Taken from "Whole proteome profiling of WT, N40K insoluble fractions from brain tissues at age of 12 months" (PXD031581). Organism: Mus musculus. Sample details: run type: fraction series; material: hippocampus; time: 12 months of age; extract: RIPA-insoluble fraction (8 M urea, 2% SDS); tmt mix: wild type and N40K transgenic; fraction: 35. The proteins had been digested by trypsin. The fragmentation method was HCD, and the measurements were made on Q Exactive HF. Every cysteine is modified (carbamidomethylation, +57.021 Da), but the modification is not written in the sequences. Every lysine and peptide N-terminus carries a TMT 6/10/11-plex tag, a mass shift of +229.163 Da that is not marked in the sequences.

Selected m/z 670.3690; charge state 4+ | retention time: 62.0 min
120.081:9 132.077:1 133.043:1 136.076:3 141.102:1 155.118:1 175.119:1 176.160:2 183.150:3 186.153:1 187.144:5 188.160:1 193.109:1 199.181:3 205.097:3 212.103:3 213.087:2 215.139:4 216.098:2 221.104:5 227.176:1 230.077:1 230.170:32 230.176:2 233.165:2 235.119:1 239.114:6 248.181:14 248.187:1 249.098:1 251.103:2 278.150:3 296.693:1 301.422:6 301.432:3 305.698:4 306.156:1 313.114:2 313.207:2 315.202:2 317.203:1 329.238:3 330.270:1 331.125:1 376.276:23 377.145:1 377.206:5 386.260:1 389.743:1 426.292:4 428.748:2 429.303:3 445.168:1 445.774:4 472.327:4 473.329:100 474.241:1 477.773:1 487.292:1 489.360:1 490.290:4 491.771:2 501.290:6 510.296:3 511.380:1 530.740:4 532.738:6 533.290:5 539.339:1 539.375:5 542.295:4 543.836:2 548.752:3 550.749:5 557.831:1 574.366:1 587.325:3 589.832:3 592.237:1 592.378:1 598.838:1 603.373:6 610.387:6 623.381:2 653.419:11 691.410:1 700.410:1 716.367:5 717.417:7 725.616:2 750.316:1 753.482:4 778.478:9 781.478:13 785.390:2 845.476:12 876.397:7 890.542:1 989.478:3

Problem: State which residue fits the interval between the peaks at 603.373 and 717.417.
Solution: The distance between the peaks is 114.044, which fits the residue mass of asparagine (N), 114.043.

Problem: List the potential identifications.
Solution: M[+15.9949]LINQHTLLFGGDTNPAHPK - 99%

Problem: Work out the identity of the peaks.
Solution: F immonium (120.081), internal TL-CO (187.144), internal LI-CO (199.181), internal FG (205.097), internal NP (212.103), internal TL (215.139), internal TN (216.098), internal HT-H2O (221.104), internal LI (227.176), internal GGD (230.077), tag ion (230.170), internal HP (235.119), internal HT (239.114), y3++ (305.698), internal PAH (306.156), internal DTN-H2O (313.114), internal DTN (331.125), y1 (376.276), internal FGGD (377.145), b1 (377.206), y5++ (389.743), b2-CH4SO (426.292), y2 (473.329), b2 (490.290), b6++ (491.771), b7-H2O++ (533.290), b3-CH4SO (539.375), b7++ (542.295), b8-H2O++ (589.832), y3-H2O (592.378), b8++ (598.838), b3 (603.373), y3 (610.387), b4-CH4SO (653.419), b4 (717.417), y5 (778.478), b5-CH4SO (781.478), b5 (845.476)

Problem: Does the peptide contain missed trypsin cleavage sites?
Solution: Zero missed sites.

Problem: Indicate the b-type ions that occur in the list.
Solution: b1, b2, b3, b4, b5, b6, b7 and b8.

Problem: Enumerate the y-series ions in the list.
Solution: y1, y2, y3 and y5.

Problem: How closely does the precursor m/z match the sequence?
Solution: The deviation from the calculated m/z of 670.3677 is +2.0 ppm.